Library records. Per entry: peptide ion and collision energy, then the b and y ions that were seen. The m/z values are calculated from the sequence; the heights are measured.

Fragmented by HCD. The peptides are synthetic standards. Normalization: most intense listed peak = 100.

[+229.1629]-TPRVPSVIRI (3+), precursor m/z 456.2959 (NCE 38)
132.10 5 <y1>
288.20 8 <y2>
292.69 100 <b3 2+>
331.22 61 <b1>
342.22 8 <b4 2+>
342.72 23 <y6 2+>
390.75 2 <b5 2+>
401.29 8 <y3>
434.27 32 <b6 2+>
470.31 24 <y8 2+>
483.80 54 <b7 2+>
500.36 9 <y4>
518.83 18 <y9 2+>
540.34 29 <b8 2+>
584.37 4 <b3>
587.39 27 <y5>
684.44 56 <y6>
783.51 11 <y7>
867.52 1 <b6>
966.59 3 <b7>

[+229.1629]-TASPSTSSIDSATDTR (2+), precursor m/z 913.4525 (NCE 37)
175.12 11 <y1>
276.17 100 <y2>
331.22 19 <b1>
391.19 2 <y3>
402.26 23 <b2>
489.29 32 <b3>
492.24 1 <y4>
563.28 3 <y5>
650.31 43 <y6>
673.37 5 <b5>
765.34 3 <y7>
774.42 5 <b6>
861.45 5 <b7>
878.42 2 <y8>
948.48 8 <b8>
965.45 3 <y9>
1052.49 4 <y10>
1061.57 3 <b9>
1153.53 3 <y11>
1176.59 16 <b10>
1240.57 3 <y12>
1263.63 2 <b11>
1334.66 2 <b12>
1337.62 18 <y13>
1424.65 7 <y14>
1495.69 7 <y15>
1550.74 11 <b14>
1651.79 2 <b15>

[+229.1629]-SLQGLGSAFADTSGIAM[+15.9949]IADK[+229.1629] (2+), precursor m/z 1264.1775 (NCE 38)
317.20 30 <b1>
376.28 100 <y1>
430.29 26 <b2>
491.30 22 <y2>
558.34 39 <b3>
562.34 29 <y3>
615.37 38 <b4>
675.42 14 <y4>
728.45 27 <b5>
785.47 17 <b6>
822.46 2 <y5>
872.50 20 <b7>
893.50 4 <y6>
943.54 21 <b8>
1063.60 4 <y8>
1090.61 15 <b9>
1161.65 7 <b10>
1251.68 3 <y10>
1276.67 18 <b11>
1377.72 2 <b12>
1521.77 5 <b14>
1634.86 3 <b15>

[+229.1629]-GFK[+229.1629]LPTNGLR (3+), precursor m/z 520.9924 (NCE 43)
175.12 100 <y1>
287.19 18 <b1>
288.20 6 <y2>
329.19 2 <y6 2+>
345.22 8 <y3>
396.26 59 <b3 2+>
434.26 12 <b2>
452.80 78 <b4 2+>
459.27 8 <y4>
501.33 13 <b5 2+>
551.85 16 <b6 2+>
560.32 6 <y5>
564.36 6 <y8 2+>
608.88 24 <b7 2+>
637.39 28 <b8 2+>
637.89 17 <y9 2+>
657.37 38 <y6>
693.93 10 <b9 2+>
770.45 10 <y7>
791.52 3 <b3>
904.60 2 <b4>

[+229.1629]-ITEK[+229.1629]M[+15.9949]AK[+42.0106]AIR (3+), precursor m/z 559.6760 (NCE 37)
175.12 100 <y1>
288.20 5 <y2>
343.25 37 <b1>
359.24 7 <y3>
444.30 13 <b2>
465.80 24 <b4 2+>
529.35 51 <y4>
539.32 12 <b5 2+>
552.84 8 <y7 2+>
573.34 24 <b3>
574.84 10 <b6 2+>
600.38 30 <y5>
659.89 32 <b7 2+>
667.89 14 <y9 2+>
695.41 32 <b8 2+>
751.95 11 <b9 2+>

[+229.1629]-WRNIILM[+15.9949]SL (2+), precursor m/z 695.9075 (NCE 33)
132.10 13 <y1>
219.13 50 <y2>
366.17 26 <y3>
400.24 19 <b4 2+>
456.78 63 <b5 2+>
479.25 10 <y4>
513.33 100 <b6 2+>
586.84 94 <b7 2+>
630.36 57 <b8 2+>
799.48 14 <b4>
912.56 33 <b5>
1025.65 34 <b6>
1172.68 21 <b7>

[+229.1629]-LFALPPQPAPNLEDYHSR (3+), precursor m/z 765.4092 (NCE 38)
175.12 5 <y1>
262.15 3 <y2>
343.25 35 <b1>
399.21 3 <y3>
490.32 55 <b2>
561.36 56 <b3>
562.27 21 <y4>
565.76 10 <y9 2+>
649.81 1 <y11 2+>
674.44 100 <b4>
677.30 7 <y5>
771.50 1 <b5>
806.34 7 <y6>
810.89 2 <y14 2+>
919.43 5 <y7>
996.61 5 <b7>
1033.47 4 <y8>
1130.52 22 <y9>
1201.56 3 <y10>
1298.61 17 <y11>
1375.79 1 <b11>
1523.72 2 <y13>

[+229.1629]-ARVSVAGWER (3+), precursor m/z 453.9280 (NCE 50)
175.12 100 <y1>
229.16 23 <b2 2+>
301.21 35 <b1>
304.16 11 <y2>
322.21 13 <b4 2+>
371.74 4 <b5 2+>
407.26 4 <b6 2+>
435.77 4 <b7 2+>
457.31 5 <b2>
490.24 4 <y3>
547.26 14 <y4>
618.30 20 <y5>
643.41 5 <b4>
717.37 4 <y6>
742.48 4 <b5>
804.40 7 <y7>
813.51 3 <b6>
870.54 4 <b7>
903.47 5 <y8>

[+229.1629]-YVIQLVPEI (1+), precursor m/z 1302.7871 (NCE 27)
358.20 2 <y3>
393.23 3 <b1>
492.30 6 <b2>
605.39 9 <b3>
733.44 17 <b4>
846.53 42 <b5>
945.60 100 <b6>
1171.69 3 <b8>

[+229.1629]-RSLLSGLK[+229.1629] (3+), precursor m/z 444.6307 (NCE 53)
193.64 73 <b1 2+>
237.16 37 <b2 2+>
293.70 11 <b3 2+>
350.24 4 <b4 2+>
376.28 100 <y1>
386.27 21 <b1>
393.76 8 <b5 2+>
422.27 4 <b6 2+>
430.29 2 <y6 2+>
473.30 11 <b2>
489.36 13 <y2>
546.38 15 <y3>
586.39 12 <b3>
633.41 15 <y4>
699.47 5 <b4>
786.50 4 <b5>
843.52 3 <b6>

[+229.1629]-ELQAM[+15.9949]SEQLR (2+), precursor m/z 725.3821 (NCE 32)
175.12 78 <y1>
288.20 8 <y2>
359.21 100 <b1>
416.26 46 <y3>
472.30 55 <b2>
545.30 21 <y4>
600.36 63 <b3>
632.34 26 <y5>
671.39 79 <b4>
779.37 7 <y6>
818.43 23 <b5>
850.41 16 <y7>
905.46 9 <b6>
978.47 20 <y8>
1034.50 20 <b7>
1091.55 25 <y9>
1162.56 17 <b8>
1275.65 12 <b9>

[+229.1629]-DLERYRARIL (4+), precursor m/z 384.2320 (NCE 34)
132.10 5 <y1>
245.19 2 <y2>
316.53 7 <y7 3+>
345.20 100 <b1>
354.87 4 <b6 3+>
359.55 70 <y8 3+>
372.22 6 <b4 2+>
396.25 11 <y6 2+>
397.24 53 <y9 3+>
401.29 3 <y3>
430.58 5 <b8 3+>
458.28 18 <b2>
468.28 3 <b9 3+>
472.32 8 <y4>
567.32 4 <b7 2+>
587.32 9 <b3>